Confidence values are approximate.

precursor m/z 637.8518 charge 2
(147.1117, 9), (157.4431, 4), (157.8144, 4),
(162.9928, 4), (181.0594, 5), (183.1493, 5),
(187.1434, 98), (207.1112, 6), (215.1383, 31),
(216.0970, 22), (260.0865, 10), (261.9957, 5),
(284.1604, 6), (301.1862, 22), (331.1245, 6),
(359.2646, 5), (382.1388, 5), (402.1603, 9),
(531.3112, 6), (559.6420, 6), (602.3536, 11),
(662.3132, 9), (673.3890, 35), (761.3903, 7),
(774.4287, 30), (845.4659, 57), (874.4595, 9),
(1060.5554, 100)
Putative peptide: TISQATAAGDVIK
Assignment confidence: 99%
Chemical formula: C54H95N15O20 | Monoisotopic mass: 1273.6878 Da | Explained intensity: 78% | Bonds covered: 8 of 12 | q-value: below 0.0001 | Protein match: Cytochrome b-c1 complex subunit 2, mitochondrial (UQCRC2, P22695) | Residues: 340-352 | Taxon: Homo sapiens | Observed mass: 1273.689 Da | Termini: one end was not made by the enzyme
Fragment assignments: 147.1117 is y1 | 359.2646 is y3 | 531.3112 is y5 | 602.3536 is y6 | 673.3890 is y7 | 774.4287 is y8 | 845.4659 is y9 | 1060.5554 is y11 | 215.1383 is b2 | 284.1604 is b3-H2O | 187.1434 is a2 | 216.0970 is int. SQ

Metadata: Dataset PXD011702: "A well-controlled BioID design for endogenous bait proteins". Source species: Homo sapiens. Sample conditions: strain: HCT116; material: cells; treatment: doxorubicin and biotin; dose: doxorubicin 1 µM; biotin 50 µM; time: 24 h; medium: McCoy's 5A with dialyzed FBS; extract: streptavidin enrichment of biotinylated proteins. The protease here was trypsin. The mass spectrometer was Q Exactive. The software merged each recognised isotope cluster into one peak at charge 1.